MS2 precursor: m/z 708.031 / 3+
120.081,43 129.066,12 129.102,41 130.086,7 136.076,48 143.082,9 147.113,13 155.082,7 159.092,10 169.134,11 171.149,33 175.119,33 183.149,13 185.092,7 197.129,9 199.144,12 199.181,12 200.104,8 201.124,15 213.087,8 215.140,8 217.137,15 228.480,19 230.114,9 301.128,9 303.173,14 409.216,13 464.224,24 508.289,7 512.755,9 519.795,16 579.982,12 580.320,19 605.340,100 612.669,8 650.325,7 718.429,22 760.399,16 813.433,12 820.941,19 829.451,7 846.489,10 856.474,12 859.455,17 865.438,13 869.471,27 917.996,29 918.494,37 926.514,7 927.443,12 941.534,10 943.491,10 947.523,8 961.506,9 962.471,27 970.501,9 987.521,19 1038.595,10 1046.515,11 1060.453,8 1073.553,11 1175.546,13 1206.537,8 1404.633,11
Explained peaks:
175.119  y1
409.216  y3
508.289  y4
605.340  y5
303.173  y5++
718.429  y6
846.489  y7
947.523  y8
962.471  y16++
199.144  b2
856.474  b7
943.491  b8
1046.515  b9
1175.546  b10
1404.633  b12
829.451  y7-NH3
171.149  a2
120.081  imm F
159.092  imm W
What it could be: {"VVSDRWLSCETQLPVSFR": "almost certain"}
Chemical formula: C94H148N26O28S | Share of listed intensity explained: 38% | Cleavages seen: 11 of 17 | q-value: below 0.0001 | From protein: U5 small nuclear ribonucleoprotein 200 kDa helicase (SNRNP200, O75643) | Protein positions: 1270-1287 | Species: Homo sapiens | Observed mass: 2121.071 Da | Order taken from the database: S3-L7, S16-F17

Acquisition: Sample: Homo sapiens. Conditions of this sample: strain: HEK-293T; material: nuclear extract; extract: mNeonGreen-Trap immunoprecipitation. Protease: trypsin. Fragmentation: HCD; instrument: Orbitrap Exploris 480.